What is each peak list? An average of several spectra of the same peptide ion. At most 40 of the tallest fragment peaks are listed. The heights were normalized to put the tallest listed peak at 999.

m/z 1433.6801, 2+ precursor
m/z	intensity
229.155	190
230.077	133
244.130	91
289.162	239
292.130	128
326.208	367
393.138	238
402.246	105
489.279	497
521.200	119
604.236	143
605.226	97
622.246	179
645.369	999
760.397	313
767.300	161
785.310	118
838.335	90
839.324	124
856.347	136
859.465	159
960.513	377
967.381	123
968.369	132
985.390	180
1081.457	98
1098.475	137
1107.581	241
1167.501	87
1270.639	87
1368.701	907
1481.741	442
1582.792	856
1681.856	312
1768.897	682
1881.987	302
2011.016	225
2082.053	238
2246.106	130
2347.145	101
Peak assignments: 289.162 [y3], 402.246 [y4], 489.279 [y5], 645.369 [y7], 760.397 [y8], 859.465 [y9], 960.513 [y10], 1107.581 [y11], 1270.639 [y12], 1481.741 [y14], 1582.792 [y15], 1681.856 [y16], 1768.897 [y17], 1881.987 [y18], 2011.016 [y19], 2082.053 [y20], 230.077 [b2], 393.138 [b3], 521.200 [b4], 622.246 [b5], 785.310 [b6], 856.347 [b7], 985.390 [b8], 1098.475 [b9], 604.236 [b5-H2O], 605.226 [b5-NH3], 767.300 [b6-H2O], 838.335 [b7-H2O], 839.324 [b7-NH3], 967.381 [b8-H2O], 968.369 [b8-NH3], 1081.457 [b9-NH3], 1167.501 [b10-H2O], 244.130 [int. GVS], 292.130 [int. YQ]
Potential peptides:
#1 NDYQTYAELSVTNPYFTVDGVSLGGR (99%)
Modified residues: none | Theoretical neutral mass: 2865.3457 Da | Residues the ladder does not order: N1-D2, N13-P14, G20-V21, G24-R26

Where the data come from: Sample: Escherichia coli. Ion dissociation was performed by HCD.